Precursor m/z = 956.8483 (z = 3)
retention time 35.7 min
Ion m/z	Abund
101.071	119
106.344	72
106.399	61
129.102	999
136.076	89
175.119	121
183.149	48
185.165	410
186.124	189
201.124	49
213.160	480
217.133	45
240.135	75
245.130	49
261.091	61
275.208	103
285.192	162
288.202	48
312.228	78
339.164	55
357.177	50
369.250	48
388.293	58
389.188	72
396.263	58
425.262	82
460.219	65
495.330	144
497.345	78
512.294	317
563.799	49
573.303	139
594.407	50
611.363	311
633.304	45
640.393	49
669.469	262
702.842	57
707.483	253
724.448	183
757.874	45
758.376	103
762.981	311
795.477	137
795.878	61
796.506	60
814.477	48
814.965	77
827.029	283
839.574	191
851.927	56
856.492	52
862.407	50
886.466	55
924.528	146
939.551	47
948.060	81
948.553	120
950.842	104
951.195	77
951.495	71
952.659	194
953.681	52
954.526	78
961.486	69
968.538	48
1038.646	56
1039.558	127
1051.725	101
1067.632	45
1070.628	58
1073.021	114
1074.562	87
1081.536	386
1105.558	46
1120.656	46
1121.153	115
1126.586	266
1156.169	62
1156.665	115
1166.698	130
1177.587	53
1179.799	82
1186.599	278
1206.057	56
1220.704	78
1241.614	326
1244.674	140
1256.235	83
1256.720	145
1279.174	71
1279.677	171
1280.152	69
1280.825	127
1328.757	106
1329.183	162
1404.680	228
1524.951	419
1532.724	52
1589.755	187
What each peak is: Q immonium at 101.071, Y immonium at 136.076, y1 at 175.119, a2 at 185.165, int. GK at 186.124, b2 at 213.160, int. PF-CO at 217.133, int. PF at 245.130, int. VGK at 285.192, y2 at 288.202, b3 at 312.228, b4 at 369.250, int. GKPI at 396.263, y3 at 425.262, int. PFSQ at 460.219, b5 at 497.345, y4 at 512.294, y10^2+ at 563.799, int. PFSQL at 573.303, y5 at 611.363, b12^2+ at 640.393, y12^2+ at 702.842, b7 at 707.483, y6 at 724.448, y13-H2O^2+ at 757.874, y7 at 795.477, y15^2+ at 851.927, y8 at 924.528, p-H2O^3+ at 950.842, b10 at 1038.646, y9 at 1039.558, y19-NH3^2+ at 1073.021, y19^2+ at 1081.536, y10 at 1126.586, b11 at 1166.698, y21-H2O^2+ at 1177.587, y21^2+ at 1186.599, y11 at 1241.614, y12 at 1404.680, y13 at 1532.724, y14 at 1589.755
Best candidate: IVVGKPIPFSQLGQYDSDEAIVSHLR, 99%
Modifications: none | Calculated monoisotopic mass: 2867.5181 Da | Precursor error: +1.7 ppm | Explained intensity: 48% | Bond coverage: 21 of 25 | Protein match: Phospholipid/glycerol acyltransferase (Amuc_0593, B2UPF3) | Residues: 243-268 | Precursor neutral mass: 2867.523 Da | Residues the ladder does not order: I1-V2, P6-I7, P8-S10
Apparently also in the isolation window: MEKPFTQVLGLPALLKK (2+, m/z 957.07): b2 at 261.091, y2 at 275.208, y3 at 388.293, b3 at 389.188, b5 at 633.304, y6 at 669.469, y8 at 839.574, y9 at 952.659, b8 at 961.486, y10 at 1051.725, b9 at 1074.562, b11 at 1244.674, y12 at 1280.825, y14 at 1524.951

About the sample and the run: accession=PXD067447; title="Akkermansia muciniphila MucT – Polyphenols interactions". The sample analysed here came from Akkermansia muciniphila ATCC BAA-835. The study examines how the gut bacterium Akkermansia muciniphila MucT adapts at the proteome level to dietary proanthocyanidins, with attention to iron acquisition and xenosiderophore uptake. Cultures were grown in basal medium with cranberry PACs, grape skin PACs, urolithin A or a vehicle control, in triplicate, and harvested after 12 and 21 hours. Sample details: strain: MucT (ATCC BAA-835); material: cells; medium: basal medium; treatment: vehicle control; time: 21 h. Enzymatic digestion was performed using trypsin. Instrument and fragmentation method: Orbitrap Exploris 480, HCD.